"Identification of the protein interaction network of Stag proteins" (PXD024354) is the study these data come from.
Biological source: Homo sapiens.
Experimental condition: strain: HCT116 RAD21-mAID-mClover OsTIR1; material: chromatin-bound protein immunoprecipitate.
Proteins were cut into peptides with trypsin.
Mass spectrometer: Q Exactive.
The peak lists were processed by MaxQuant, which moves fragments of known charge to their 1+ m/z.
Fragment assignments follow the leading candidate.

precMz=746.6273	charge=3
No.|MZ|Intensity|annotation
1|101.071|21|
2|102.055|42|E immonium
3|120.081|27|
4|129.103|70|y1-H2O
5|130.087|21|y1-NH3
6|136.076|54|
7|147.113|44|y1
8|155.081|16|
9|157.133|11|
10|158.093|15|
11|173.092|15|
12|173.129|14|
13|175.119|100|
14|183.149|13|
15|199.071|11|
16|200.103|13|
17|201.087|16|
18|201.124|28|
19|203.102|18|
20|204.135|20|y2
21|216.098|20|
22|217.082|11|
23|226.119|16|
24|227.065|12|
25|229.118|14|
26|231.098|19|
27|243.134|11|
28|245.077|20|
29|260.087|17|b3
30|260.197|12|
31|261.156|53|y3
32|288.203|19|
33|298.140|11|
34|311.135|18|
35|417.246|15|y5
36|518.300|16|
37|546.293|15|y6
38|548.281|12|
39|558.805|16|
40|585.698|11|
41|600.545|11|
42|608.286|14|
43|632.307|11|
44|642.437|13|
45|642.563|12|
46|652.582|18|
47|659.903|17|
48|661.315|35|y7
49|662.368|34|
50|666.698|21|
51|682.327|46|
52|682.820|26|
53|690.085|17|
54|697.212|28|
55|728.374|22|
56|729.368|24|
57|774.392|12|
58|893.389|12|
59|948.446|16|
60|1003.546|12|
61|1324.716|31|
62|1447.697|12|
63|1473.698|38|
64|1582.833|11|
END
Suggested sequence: DGSLEDDEDEEDDLDEGVGGK [very likely]
Molecular formula: C87H132N22O47
Explained intensity: 24%
Bonds covered: 7 of 20
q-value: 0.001
Precursor neutral mass: 2236.860 Da
Residues whose order the peaks leave open: D1-S3, L4-L14, G17-V18